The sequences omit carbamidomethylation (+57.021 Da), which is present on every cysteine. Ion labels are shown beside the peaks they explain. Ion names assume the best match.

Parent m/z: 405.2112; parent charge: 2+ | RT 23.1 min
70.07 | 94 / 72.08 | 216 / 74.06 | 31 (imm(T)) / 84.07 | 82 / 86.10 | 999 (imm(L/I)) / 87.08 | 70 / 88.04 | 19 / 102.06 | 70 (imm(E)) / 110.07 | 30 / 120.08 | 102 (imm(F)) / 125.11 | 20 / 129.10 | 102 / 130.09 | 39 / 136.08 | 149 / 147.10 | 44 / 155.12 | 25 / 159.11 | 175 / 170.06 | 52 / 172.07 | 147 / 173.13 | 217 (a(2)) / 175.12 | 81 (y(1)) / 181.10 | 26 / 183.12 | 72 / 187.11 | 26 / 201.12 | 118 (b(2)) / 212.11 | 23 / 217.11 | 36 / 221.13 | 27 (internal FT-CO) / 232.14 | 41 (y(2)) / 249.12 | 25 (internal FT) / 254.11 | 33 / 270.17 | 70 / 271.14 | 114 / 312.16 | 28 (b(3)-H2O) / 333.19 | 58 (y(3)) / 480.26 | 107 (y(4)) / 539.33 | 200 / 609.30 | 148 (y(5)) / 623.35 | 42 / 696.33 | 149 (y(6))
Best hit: LSEFTGR, probability 0.99
Modified residues: none
Calculated mass: 808.4079 Da
Precursor mass error: -0.1 ppm
Bonds covered: 6 of 6
Residues the ladder does not order: none

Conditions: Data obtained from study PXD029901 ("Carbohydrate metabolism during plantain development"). Source species: Musa AAB Group. Fruit pulp proteomes of two plantain banana cultivars were followed from bunch emergence to maturity to study starch and sugar synthesis and breakdown. Five plants per cultivar were sampled repeatedly, one fruit per plant, at successive weeks after bunch emergence (6 to 12 weeks analysed by proteomics), combined with metabolite quantification and flux modelling. Conditions of this sample: material: fruit pulp; extract: phenol extraction, ammonium acetate precipitation, tryptic digest. Digestion was done with trypsin. Recorded on Q Exactive.